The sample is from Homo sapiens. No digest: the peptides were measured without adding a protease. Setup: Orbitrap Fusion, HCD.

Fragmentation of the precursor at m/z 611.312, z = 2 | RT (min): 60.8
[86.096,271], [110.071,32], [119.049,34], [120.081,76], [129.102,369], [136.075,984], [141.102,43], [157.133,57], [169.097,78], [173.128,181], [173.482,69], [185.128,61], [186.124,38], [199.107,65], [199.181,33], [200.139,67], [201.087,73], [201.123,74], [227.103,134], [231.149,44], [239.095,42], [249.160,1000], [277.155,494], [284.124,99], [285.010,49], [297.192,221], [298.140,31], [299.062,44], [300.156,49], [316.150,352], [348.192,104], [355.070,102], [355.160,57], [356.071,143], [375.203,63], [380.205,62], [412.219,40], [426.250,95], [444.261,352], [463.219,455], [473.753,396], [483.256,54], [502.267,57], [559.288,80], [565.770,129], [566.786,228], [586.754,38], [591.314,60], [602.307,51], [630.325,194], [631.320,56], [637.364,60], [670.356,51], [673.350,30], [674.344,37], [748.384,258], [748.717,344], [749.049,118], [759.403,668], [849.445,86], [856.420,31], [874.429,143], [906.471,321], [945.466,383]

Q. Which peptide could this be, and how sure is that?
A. YLADPAKFPEA
Confidence in the match: 0.99

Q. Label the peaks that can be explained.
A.
ion	m/z
a2	249.160
immonium Y	136.075
b7	759.403
b2	277.155
b4	463.219
y9	945.466
y3	316.150
int. PAKF	444.261
b8	906.471
immonium L/I	86.096
b10++	566.786
int. PAK	297.192
y8	874.429
int. PE	227.103
b3	348.192
int. ADP	284.124
int. PA	169.097
immonium F	120.081
y2-H2O	201.087
int. AK	200.139
int. PE-CO	199.107
b7++	380.205
int. LA	185.128
y5	591.314
int. ADPA	355.160
b9++	502.267
int. LA-CO	157.133
int. PAKFPE	670.356
parent-H2O++	602.307
int. LAD	300.156
int. PA-CO	141.102
int. DPAK	412.219
y3-H2O	298.140
y8-H2O	856.420

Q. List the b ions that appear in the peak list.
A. b2, b3, b4, b7, b8, b9 and b10.

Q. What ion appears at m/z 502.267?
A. The ion b9++ accounts for m/z 502.267: the first 9 residues (YLADPAKFP), charge 2+.

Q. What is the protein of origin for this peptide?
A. Large ribosomal subunit protein uL15m (MRPL15, Q9P015), residues 222 to 232.

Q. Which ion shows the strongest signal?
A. Assignment for m/z 249.160: a2, i.e. the first 2 residues (YL), charge 1+, minus CO.